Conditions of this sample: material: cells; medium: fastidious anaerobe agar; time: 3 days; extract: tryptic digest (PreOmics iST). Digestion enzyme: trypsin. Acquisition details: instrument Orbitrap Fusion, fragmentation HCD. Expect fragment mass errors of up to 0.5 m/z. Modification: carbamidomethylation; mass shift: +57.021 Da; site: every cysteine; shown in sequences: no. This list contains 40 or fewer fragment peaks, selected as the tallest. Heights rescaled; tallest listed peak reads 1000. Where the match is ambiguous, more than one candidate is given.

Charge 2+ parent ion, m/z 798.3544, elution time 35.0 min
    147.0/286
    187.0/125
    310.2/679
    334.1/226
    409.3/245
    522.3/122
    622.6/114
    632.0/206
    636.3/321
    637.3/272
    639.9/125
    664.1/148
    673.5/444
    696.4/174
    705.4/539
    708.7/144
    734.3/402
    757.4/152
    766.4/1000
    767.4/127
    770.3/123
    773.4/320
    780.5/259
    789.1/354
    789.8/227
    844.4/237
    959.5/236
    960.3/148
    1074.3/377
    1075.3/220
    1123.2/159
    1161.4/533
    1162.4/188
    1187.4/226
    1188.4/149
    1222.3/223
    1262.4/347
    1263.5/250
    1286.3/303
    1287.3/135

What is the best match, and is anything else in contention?
GEM(+15.99)TSDDAHNLVYK, 0.99

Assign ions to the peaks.
147.0 y1 +K, 310.2 y2 +Y, 409.3 y3 +V, 522.3 y4 +L, 636.3 y5 +N, 773.4 y6 +H, 844.4 y7 +A, 959.5 y8 +D, 1161.4 y10 +SD, 1262.4 y11 +T, 632.0 y11^2, 705.4 y12^2 +M(+15.99), 770.3 y13^2 +E, 187.0 b2 +GE, 334.1 b3 +M(+15.99), 1187.4 b11, 1286.3 b12 +V, 696.4 y12-H2O^2, 734.3 b7-H2O, 1074.3 b10 or y9, 789.1 precursor-H2O^2, 1162.4 y10+i, 1188.4 b11+i, 1263.5 y11+i, 1287.3 b12+i

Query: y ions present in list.
y1, y2, y3, y4, y5, y6, y7, y8, y10, y11, y12 and y13.